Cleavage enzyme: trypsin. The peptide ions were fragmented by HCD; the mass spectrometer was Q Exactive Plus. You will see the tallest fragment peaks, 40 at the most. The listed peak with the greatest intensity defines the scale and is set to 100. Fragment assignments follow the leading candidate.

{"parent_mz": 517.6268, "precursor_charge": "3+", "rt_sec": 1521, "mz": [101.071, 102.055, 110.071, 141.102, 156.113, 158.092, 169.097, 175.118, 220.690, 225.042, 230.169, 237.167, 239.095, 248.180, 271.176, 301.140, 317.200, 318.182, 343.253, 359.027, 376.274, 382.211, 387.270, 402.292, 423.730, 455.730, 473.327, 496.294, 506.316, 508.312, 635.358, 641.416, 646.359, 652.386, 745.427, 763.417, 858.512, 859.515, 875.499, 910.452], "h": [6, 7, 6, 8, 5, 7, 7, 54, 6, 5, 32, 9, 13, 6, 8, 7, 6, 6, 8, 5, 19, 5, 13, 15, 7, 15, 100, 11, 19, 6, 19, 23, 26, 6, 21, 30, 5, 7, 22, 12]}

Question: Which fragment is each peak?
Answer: 376.274 y1 +K(+229.16) | 473.327 y2 +P | 237.167 y2^2+ | 641.416 y4 +PA | 343.253 b1 +(+229.16)-L | 506.316 b2 +Y | 635.358 b3 +E | 763.417 b4 +Q | 910.452 b5 +M(+15.99) | 496.294 p-CH4SO^3+ | 141.102 internal PA-CO | 169.097 internal PA | 101.071 immonium Q | 102.055 immonium E | 230.169 cleaved tag

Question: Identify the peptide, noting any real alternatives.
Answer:
* (+229.16)-LYEQM(+15.99)PAPK(+229.16) - 0.99

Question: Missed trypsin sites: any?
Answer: No, none.